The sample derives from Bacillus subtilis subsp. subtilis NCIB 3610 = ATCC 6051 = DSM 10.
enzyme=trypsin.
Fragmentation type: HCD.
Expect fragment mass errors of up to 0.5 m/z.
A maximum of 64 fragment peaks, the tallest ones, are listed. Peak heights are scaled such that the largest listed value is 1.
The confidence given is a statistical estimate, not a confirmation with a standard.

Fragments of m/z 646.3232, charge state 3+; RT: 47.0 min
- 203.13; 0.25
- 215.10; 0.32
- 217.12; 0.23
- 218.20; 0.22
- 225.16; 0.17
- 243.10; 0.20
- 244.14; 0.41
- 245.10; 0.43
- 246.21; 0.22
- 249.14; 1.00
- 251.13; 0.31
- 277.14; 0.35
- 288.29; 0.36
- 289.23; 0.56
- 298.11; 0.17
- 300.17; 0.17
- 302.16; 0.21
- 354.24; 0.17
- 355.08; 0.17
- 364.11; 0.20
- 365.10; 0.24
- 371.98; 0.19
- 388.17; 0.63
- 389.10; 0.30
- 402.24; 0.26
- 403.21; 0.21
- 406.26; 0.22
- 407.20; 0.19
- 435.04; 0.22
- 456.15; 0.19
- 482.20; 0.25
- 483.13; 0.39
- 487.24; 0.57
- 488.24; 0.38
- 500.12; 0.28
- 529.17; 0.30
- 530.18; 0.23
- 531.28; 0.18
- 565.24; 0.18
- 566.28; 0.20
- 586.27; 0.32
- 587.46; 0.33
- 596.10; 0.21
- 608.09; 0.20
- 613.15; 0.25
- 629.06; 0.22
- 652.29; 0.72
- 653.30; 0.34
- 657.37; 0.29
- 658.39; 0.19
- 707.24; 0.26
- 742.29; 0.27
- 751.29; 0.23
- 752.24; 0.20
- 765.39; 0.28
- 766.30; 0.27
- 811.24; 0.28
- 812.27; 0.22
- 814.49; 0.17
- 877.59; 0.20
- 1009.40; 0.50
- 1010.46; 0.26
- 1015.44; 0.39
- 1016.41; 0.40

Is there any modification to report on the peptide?
No reportable modification.

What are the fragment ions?
289.23: y3 +AAK | 402.24: y4 +I | 565.24: y5 +Y | 652.29: y6 +S | 765.39: y7 +L | 1009.40: y9 +DE | 500.12: b4 | 613.15: b5 +L | 742.29: b6 +E | 483.13: b4-NH3 | 653.30: y6 13C | 1010.46: y9 13C

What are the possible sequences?
QQNELESVDELSYIAAK
How sure: 99%

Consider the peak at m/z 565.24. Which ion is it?
The peak at m/z 565.24 belongs to y5, i.e. the last 5 residues (YIAAK), charge 1+.

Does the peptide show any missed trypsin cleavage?
None were missed.

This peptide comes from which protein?
Regulatory protein RapK (rapK, O34930), residues 323 to 339.